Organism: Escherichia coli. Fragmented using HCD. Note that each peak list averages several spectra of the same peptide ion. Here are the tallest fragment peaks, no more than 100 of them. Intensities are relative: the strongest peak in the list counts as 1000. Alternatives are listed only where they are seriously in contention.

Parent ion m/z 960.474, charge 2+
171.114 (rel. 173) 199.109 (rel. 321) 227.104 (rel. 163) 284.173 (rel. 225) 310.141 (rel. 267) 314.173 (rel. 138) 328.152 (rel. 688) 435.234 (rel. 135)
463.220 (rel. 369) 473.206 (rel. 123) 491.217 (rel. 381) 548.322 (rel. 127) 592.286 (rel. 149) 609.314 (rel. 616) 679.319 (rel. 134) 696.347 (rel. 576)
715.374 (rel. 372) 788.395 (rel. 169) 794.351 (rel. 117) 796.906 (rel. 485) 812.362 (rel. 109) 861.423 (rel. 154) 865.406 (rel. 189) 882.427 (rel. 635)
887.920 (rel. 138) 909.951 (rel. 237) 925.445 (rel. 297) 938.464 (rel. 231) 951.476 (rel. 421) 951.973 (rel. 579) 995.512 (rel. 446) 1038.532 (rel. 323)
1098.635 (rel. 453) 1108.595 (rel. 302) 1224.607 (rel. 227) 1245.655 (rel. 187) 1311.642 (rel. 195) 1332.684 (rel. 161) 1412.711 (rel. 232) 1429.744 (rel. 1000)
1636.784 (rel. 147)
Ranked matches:
1. TPEYPSHLIWSPNNHK, secure, 99%
Modified residues: none
Formula: C88H126N24O25
Calculated mass: 1918.9326 Da
Residues whose order the peaks leave open: P12-N14, H15-K16
Fragment annotation: 171.114 [a2], 199.109 [b2], 227.104 [PE internal], 284.173 [y2], 310.141 [b3-18], 328.152 [b3], 435.234 [PSHL internal], 463.220 [a4], 473.206 [b4-18], 491.217 [b4], 548.322 [PSHLI internal], 592.286 [y5-17], 609.314 [y5], 679.319 [y6-17], 696.347 [y6], 715.374 [y12(2+)], 788.395 [y13-17(2+)], 794.351 [b7-18], 796.906 [y13(2+)], 812.362 [b7], 861.423 [y14(2+)], 865.406 [y7-17], 882.427 [y7], 909.951 [y15(2+)], 925.445 [b8], 951.476 [p-18(2+)], 951.973 [p-17(2+)], 995.512 [y8], 1038.532 [b9], 1108.595 [y9], 1224.607 [b10], 1245.655 [y10], 1311.642 [b11], 1332.684 [y11], 1412.711 [y12-17], 1429.744 [y12], 1636.784 [b14]